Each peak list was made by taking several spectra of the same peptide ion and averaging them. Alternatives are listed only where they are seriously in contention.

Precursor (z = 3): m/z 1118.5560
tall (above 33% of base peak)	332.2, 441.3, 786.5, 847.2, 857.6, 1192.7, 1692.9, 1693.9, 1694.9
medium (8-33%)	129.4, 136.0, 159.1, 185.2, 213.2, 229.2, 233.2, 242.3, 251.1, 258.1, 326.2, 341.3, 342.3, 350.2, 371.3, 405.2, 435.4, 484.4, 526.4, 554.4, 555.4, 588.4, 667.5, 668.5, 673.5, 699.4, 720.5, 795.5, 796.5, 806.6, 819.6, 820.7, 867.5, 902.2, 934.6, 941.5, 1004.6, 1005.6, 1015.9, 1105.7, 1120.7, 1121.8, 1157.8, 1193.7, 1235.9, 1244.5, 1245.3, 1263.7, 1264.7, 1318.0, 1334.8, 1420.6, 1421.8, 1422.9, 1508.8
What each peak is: y4 (484.4) | y6 +SQ (699.4) | y7 +S (786.5) | y8 +A (857.6) | y9 +F (1004.6) | y10 +T (1105.7) | y12 +AS (1263.7) | y13 +A (1334.8) | y14 +S (1421.8) | y15 +S (1508.8) | y17 +PS (1692.9) | y17^2+ (847.2) | y24^2+ (1244.5) | y25^2+ +F (1318.0) | b2 +YS (251.1) | b3 +V (350.2) | b6 +IQE (720.5) | b7 +F (867.5) | b12 (1420.6) | y2-H2O (242.3) | y18-H2O^2+ (902.2) | b2-H2O (233.2) | b3-H2O (332.2) | y11 or b10 (1192.7) | y9 isotope (1005.6) | y12 isotope (1264.7) | y14 isotope (1422.9) | y17 isotope (1693.9)
Proposed peptide: YSVIQEFPDIDLLQPSSSAASTFASSQSHLK (very high, 99%)
Formula: C149H229N37O51
Explained intensity: 53%
Cleavages seen: 16 of 30
Stretches of unproven order: Y1-S2, I4-E6, P8-L12, L13-Q14, P15-S16, A20-S21, S26-Q27, S28-K31

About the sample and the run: The sample was obtained from Zea mays. Fragment ions were generated by HCD. MS2 resolution: low (0.5 m/z tolerance).